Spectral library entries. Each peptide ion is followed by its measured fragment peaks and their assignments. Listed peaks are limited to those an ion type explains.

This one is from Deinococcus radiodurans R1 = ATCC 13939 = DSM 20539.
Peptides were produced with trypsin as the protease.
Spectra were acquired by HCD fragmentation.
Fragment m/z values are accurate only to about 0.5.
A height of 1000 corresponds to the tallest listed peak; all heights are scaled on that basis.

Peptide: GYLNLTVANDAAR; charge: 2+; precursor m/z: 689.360
<pre>
136.09 / 986 imm(Y)
175.11 / 387 y1
193.21 / 543 a2
317.16 / 296 y3
432.33 / 246 y4
561.27 / 277 b5
617.34 / 703 y6
716.47 / 513 y7
717.47 / 280 y7+i
817.58 / 1000 y8
930.62 / 470 y9
1044.69 / 477 y10
1045.75 / 401 y10+i
</pre>
Certainty: 99%

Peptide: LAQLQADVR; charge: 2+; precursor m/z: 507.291
<pre>
157.18 / 494 a2
175.14 / 265 y1
185.21 / 396 b2
274.30 / 1000 y2
313.19 / 561 b3
351.33 / 241 y6(2+)
389.18 / 108 y3
460.32 / 514 y4
588.40 / 841 y5
701.47 / 941 y6
702.51 / 208 y6+i
829.61 / 591 y7
830.59 / 96 y7+i
900.67 / 361 y8
</pre>
Certainty: 99%

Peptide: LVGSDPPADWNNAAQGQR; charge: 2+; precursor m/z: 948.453
<pre>
175.13 / 109 y1
185.18 / 288 a2
213.22 / 62 b2
286.34 / 70 y2-17
360.20 / 114 y3
472.36 / 168 b5
488.33 / 56 y4
559.25 / 84 y5
630.46 / 54 y6
664.43 / 61 y12(2+)
713.14 / 1000 y13(2+)
726.54 / 54 y7-18
737.39 / 80 b8
744.61 / 133 y7
852.54 / 103 b9
858.56 / 112 y8
939.58 / 111 parent-18(2+)
1027.66 / 140 y9-17
1028.61 / 77 y9-17+i
1044.75 / 310 y9
1045.70 / 134 y9+i
1159.78 / 79 y10
1327.88 / 265 y12
1328.93 / 173 y12+i
1424.90 / 463 y13
1425.92 / 360 y13+i
</pre>
Certainty: 99%